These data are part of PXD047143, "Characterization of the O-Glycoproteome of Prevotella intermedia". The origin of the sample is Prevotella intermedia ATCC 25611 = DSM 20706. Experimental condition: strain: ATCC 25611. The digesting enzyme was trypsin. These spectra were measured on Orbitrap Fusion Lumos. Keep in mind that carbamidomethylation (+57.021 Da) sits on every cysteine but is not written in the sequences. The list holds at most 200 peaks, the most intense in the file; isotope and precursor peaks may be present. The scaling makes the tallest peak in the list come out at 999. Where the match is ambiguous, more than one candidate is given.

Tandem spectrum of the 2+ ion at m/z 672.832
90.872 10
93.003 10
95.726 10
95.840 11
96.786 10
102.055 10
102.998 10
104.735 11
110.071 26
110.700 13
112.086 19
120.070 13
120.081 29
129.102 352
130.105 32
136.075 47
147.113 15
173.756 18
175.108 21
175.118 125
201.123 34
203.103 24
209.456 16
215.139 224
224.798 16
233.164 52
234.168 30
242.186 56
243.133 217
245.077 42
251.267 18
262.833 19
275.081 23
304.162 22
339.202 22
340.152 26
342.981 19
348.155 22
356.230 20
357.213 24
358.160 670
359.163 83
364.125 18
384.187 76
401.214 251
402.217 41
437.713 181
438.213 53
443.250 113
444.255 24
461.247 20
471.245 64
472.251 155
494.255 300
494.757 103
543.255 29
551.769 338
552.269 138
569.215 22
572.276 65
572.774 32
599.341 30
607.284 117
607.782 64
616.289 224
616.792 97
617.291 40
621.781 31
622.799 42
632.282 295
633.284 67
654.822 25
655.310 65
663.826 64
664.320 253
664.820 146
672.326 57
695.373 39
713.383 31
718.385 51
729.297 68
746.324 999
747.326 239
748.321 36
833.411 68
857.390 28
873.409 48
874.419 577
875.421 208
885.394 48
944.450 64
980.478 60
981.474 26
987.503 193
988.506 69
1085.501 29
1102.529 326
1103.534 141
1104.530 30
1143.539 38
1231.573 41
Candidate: LEDLKNCAPER
Certainty: 0.99
Modifications: only the fixed ones; Chemical formula: C55H93N17O20S; Calculated mass: 1343.6503 Da; Matched intensity: 83%; Bonds covered: 10 of 10; Stretches of unproven order: none
Marked peaks:
746.324	y6
358.160	b3
874.419	y7
551.769	y9^2+
1102.529	y9
494.255	y8^2+
632.282	y5
664.320	prec-17^2+
401.214	y3
747.326	y6 isotope
616.289	y10^2+
215.139	a2
243.133	b2
875.421	y7 isotope
987.503	y8
437.713	y7^2+
472.251	y4
664.820	prec-17^2+ isotope
1103.534	y9 isotope
552.269	y9^2+ isotope
175.118	y1
607.284	y10-18^2+
443.250	a4
494.757	y8^2+ isotope
616.792	y10^2+ isotope
359.163	b3 isotope
384.187	y3-17
988.506	y8 isotope
729.297	y6-17
633.284	y5 isotope
471.245	b4
607.782	y10-18^2+ isotope
944.450	b8
663.826	prec-18^2+
242.186	internal LK
438.213	y7^2+ isotope
873.409	b7
245.077	internal ED
402.217	y3 isotope
1231.573	y10
617.291	y10^2+ 2nd isotope
695.373	b6-18
713.383	b6
1104.530	y9 2nd isotope
599.341	b5
543.255	y9-17^2+
1085.501	y9-17
857.390	y7-17
340.152	b3-18
444.255	a4 isotope
357.213	internal DLK
275.081	internal NC
304.162	y2
356.230	internal LKN
112.086	imm. R-17
102.055	imm. E